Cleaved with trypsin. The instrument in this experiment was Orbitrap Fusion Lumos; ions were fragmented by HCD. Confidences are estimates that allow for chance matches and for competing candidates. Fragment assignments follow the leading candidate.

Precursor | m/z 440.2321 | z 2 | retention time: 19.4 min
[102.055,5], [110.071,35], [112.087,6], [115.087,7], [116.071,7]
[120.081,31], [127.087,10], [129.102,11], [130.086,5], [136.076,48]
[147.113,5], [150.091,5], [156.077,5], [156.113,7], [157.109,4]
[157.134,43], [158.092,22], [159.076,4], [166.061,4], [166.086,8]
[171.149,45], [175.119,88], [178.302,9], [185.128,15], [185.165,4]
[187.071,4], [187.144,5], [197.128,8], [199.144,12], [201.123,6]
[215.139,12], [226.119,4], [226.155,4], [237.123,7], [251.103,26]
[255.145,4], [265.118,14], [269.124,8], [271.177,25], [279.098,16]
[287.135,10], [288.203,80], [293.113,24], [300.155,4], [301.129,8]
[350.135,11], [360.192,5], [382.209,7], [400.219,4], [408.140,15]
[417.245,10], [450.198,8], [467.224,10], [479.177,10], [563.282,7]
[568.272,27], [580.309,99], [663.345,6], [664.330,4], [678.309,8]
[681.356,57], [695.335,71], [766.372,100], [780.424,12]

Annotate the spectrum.
175.119,y1
288.203,y2
417.245,y3
580.309,y4
695.335,y5
766.372,y6
185.128,b2
300.155,b3
157.109,y1-H2O
158.092,y1-NH3
271.177,y2-NH3
400.219,y3-NH3
563.282,y4-NH3
678.309,y5-NH3
157.134,a2
159.076,int. AD-CO
187.071,int. AD
251.103,int. DY-CO
265.118,int. YE-CO
279.098,int. DY
293.113,int. YE
350.135,int. ADY
408.140,int. DYE
479.177,int. ADYE
102.055,E immonium
112.087,R-NH3 immonium
136.076,Y immonium

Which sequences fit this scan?
IADYELR
Confidence: 99%
Probably co-isolated: VVLTYER, charge 2, m/z 440.25; its peaks: b2 199.144, y3 467.224, y4 568.272, y5 681.356, y6 780.424